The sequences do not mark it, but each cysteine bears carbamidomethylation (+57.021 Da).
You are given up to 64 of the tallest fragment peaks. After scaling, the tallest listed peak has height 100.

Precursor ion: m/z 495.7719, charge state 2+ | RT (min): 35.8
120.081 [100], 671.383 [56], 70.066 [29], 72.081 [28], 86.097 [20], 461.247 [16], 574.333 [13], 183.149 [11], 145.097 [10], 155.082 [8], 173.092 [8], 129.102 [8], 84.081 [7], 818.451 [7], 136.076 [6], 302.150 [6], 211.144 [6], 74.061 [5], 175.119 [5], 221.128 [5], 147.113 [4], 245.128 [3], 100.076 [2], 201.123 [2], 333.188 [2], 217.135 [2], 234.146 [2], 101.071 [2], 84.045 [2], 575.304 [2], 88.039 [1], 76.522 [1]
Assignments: y(1) +R at 175.119, y(3) +AS at 333.188, y(4) +Q at 461.247, y(5) +L at 574.333, y(6) +P at 671.383, y(7) +F at 818.451, b(2) +AT at 173.092, b(2)-H2O at 155.082, b(3)-H2O at 302.150, a(2) at 145.097, int(PL-CO) at 183.149, int(PL) at 211.144, int(FP-CO) at 217.135, int(FP) at 245.128, imm P at 70.066, imm T at 74.061, imm Q-NH3 at 84.045, imm L/I at 86.097, imm Q at 101.071, imm F at 120.081
Proposed sequence: ATFPLQASR
Assignment confidence: confident, 99%
Not ruled out: none close
Modified residues: none | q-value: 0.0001 | Neutral mass: 989.529 Da

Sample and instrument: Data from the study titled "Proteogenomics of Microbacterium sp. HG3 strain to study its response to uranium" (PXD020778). Biological source: Microbacterium sp. Conditions of this sample: strain: HG3. The enzyme used for digestion was trypsin. Mass spectrometer: Q Exactive HF.